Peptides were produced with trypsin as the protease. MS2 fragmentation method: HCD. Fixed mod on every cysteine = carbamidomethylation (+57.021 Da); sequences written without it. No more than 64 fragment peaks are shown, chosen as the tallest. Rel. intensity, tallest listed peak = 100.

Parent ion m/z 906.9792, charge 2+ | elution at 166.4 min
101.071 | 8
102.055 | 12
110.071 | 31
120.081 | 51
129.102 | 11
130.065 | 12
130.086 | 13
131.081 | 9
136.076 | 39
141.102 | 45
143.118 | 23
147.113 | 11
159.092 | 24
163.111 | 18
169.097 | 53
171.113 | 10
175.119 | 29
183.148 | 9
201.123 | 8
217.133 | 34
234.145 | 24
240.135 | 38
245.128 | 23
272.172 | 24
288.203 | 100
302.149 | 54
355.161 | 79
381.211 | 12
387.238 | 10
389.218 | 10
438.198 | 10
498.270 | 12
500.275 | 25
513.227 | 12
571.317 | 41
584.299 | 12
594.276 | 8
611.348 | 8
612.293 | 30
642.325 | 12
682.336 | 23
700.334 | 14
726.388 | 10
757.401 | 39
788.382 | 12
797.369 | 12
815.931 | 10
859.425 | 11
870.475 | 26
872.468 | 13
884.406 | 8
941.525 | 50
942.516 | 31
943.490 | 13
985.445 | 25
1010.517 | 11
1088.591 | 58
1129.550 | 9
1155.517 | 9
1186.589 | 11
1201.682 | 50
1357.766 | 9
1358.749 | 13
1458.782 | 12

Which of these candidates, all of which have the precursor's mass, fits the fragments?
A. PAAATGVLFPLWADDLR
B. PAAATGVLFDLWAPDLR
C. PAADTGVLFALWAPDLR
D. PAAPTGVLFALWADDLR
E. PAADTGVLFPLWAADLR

Option C. Totals of matched b and y ions: 4 for A, 9 for B, 18 for C, 4 for D and 13 for E.

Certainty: 0.90
Annotation: 175.119 is y1 | 288.203 is y2 | 500.275 is y4 | 571.317 is y5 | 757.401 is y6 | 870.475 is y7 | 941.525 is y8 | 1088.591 is y9 | 1201.682 is y10 | 1357.766 is y12 | 1458.782 is y13 | 169.097 is b2 | 240.135 is b3 | 355.161 is b4 | 513.227 is b6 | 612.293 is b7 | 872.468 is b9 | 943.490 is b10 | 438.198 is b5-H2O | 141.102 is a2 | 120.081 is F immonium | 159.092 is W immonium